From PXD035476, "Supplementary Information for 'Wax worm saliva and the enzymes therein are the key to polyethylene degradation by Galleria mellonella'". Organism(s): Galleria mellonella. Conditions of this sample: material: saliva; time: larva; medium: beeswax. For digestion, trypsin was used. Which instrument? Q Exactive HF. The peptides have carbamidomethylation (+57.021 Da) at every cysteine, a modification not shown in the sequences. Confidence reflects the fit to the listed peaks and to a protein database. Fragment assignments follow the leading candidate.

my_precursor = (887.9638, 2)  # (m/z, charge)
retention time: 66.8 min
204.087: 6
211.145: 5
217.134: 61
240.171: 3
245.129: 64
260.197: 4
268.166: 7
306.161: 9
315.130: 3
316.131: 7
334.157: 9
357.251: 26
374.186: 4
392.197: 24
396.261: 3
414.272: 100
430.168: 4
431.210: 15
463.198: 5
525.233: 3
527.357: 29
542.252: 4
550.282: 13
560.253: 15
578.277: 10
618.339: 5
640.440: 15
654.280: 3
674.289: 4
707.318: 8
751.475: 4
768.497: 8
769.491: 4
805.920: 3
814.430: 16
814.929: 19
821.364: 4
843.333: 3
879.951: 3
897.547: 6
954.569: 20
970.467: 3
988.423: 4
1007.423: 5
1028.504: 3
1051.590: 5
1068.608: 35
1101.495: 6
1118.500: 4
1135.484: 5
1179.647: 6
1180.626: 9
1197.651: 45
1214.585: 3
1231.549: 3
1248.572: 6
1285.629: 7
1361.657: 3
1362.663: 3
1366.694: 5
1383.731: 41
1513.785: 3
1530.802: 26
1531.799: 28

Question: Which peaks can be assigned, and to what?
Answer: y4 = 414.272, b2 = 245.129, a2 = 217.134, y11 = 1197.651, y12 = 1383.731, y10 = 1068.608, y5 = 527.357, y13 M+1 = 1531.799, y3 = 357.251, y13 = 1530.802, b3 = 392.197, y9 = 954.569, y14²⁺ M+1 = 814.929, y14²⁺ = 814.430, int(PFWE) = 560.253, y6 = 640.440, int(PFW) = 431.210, a4 = 550.282, b4 = 578.277, int(FW) = 334.157, int(FW-CO) = 306.161, y11-NH3 = 1180.626, b5 = 707.318, y7 = 768.497, int(IGP) = 268.166, int(WE) = 316.131, b10 = 1248.572, y8 = 897.547, y11-H2O = 1179.647, b9 = 1135.484, b8 = 1007.423, y10-NH3 = 1051.590, y12-NH3 = 1366.694, int(FWE) = 463.198, int(PL) = 211.145, y2 = 260.197, y7-NH3 = 751.475, b3-H2O = 374.186, b6 = 821.364, b11 M+1 = 1362.663, y4-H2O = 396.261, b11 = 1361.657, int(GEQ) = 315.130, y13-NH3 = 1513.785, b10-NH3 = 1231.549, y14-NH3²⁺ = 805.920

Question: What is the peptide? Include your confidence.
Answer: FPFWENGEQLIGPLK - near certain

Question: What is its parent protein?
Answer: Arylphorin (LOC113516268, Q24995), residues 245 to 259.

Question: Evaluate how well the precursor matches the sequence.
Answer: The mass error is +2.3 ppm, as the calculated m/z is 887.9618.

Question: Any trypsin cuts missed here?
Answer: None.